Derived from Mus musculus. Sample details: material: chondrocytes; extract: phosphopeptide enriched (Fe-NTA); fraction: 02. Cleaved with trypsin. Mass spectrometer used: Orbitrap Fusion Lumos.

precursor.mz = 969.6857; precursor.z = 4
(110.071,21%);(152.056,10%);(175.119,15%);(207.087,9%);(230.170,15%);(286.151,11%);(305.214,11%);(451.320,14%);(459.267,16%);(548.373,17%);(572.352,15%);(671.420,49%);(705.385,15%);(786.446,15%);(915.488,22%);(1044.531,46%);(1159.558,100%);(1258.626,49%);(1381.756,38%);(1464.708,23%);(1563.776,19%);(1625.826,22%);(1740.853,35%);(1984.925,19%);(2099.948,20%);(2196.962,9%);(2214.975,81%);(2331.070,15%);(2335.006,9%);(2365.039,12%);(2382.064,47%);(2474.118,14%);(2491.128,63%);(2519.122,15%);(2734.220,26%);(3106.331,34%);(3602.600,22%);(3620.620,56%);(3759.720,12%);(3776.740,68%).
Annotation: 1159.56 [y10], 2214.98 [b13], 671.42 [y6], 1258.63 [y11], 1044.53 [y9], 1381.76 [b6], 1740.85 [b9], 2734.22 [b18-H3PO4], 1464.71 [y13-H3PO4], 1625.83 [b8], 915.49 [y8], 110.07 [Imm-H], 2099.95 [b12], 1563.78 [y14-H3PO4], 1984.93 [b11], 459.27 [y4], 175.12 [y1], 572.35 [y5], 786.45 [y7], 705.39 [b3], 305.21 [tag ion], 286.15 [y2-NH3], 2196.96 [b13-H2O]
Sequence: [TMTpro]-REDK[TMTpro]EDEDDEDDDVS[Phospho]HVDEEDVLGVQR
Conf.: 99%
Calculated mass: 3874.7151 Da; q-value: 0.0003